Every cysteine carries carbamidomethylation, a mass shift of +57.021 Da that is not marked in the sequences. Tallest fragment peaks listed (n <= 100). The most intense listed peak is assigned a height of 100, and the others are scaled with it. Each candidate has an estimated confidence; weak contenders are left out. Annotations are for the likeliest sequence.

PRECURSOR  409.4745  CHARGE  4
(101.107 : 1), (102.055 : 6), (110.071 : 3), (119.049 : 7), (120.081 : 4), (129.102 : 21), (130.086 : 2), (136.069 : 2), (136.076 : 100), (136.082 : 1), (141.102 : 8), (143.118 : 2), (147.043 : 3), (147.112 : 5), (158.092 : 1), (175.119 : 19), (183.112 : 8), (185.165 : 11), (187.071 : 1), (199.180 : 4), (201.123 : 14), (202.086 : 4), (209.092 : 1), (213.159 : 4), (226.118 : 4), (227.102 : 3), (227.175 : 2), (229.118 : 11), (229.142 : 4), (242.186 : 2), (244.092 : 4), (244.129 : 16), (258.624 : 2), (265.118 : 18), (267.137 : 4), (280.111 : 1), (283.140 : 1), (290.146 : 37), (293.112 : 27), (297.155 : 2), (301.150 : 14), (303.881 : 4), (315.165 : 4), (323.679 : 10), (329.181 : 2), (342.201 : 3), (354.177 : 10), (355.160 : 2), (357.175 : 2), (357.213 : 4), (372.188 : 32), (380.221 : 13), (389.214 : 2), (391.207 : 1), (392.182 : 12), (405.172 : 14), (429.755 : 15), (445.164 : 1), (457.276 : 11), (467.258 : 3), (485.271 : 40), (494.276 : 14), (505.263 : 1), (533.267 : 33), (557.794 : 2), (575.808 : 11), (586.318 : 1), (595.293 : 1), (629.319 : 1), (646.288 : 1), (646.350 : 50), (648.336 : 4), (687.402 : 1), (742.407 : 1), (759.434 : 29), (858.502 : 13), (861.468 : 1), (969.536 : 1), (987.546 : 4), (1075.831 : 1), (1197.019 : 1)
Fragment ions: 175.12 -> y1 +R, 290.15 -> y2 +D, 405.17 -> y3 +D, 533.27 -> y4 +K, 267.14 -> y4++, 646.35 -> y5 +L, 323.68 -> y5++, 759.43 -> y6 +I, 380.22 -> y6++, 858.50 -> y7 +V, 429.76 -> y7++, 987.55 -> y8 +E, 494.28 -> y8++, 575.81 -> y9++ +Y, 244.13 -> b2 +KD, 315.17 -> b3 +A, 372.19 -> b4 +G, 485.27 -> b5 +I, 648.34 -> b6 +Y, 158.09 -> y1-NH3, 258.62 -> y4-NH3++, 629.32 -> y5-NH3, 742.41 -> y6-NH3, 969.54 -> y8-H2O, 226.12 -> b2-H2O, 227.10 -> b2-NH3, 297.16 -> b3-H2O, 354.18 -> b4-H2O, 355.16 -> b4-NH3, 467.26 -> b5-H2O, 101.11 -> a1, 457.28 -> a5, 185.17 -> internal-VI-CO, 187.07 -> internal-DA, 199.18 -> internal-IL-CO, 201.12 -> internal-EV-CO, 213.16 -> internal-VI, 227.18 -> internal-IL, 229.12 -> internal-EV, 242.19 -> internal-LK, 244.09 -> internal-DAG, 265.12 -> internal-YE-CO, 293.11 -> internal-YE, 342.20 -> internal-EVI, 357.18 -> internal-DAGI, 357.21 -> internal-LKD, 392.18 -> internal-YEV, 505.26 -> internal-IYEV, 102.06 -> imm E, 136.08 -> imm Y
Best hit: KDAGIYEVILKDDR
How sure: secure, 99%
PTMs: none
Elemental formula: C72H119N19O24
Calculated monoisotopic mass: 1633.8675 Da
Error: +0.8 ppm
Matched intensity: 85%
Cleavages seen: 12 of 13
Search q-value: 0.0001
Protein match: Myomesin-1 (MYOM1, P52179)
Location: 1421-1434
Taxon: Homo sapiens
Order taken from the database: K1-D2

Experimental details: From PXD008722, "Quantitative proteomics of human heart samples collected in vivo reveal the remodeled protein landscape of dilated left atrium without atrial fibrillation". organism=Homo sapiens. The peptides result from digestion with trypsin. The peptide ions were fragmented by HCD; the mass spectrometer was Q Exactive.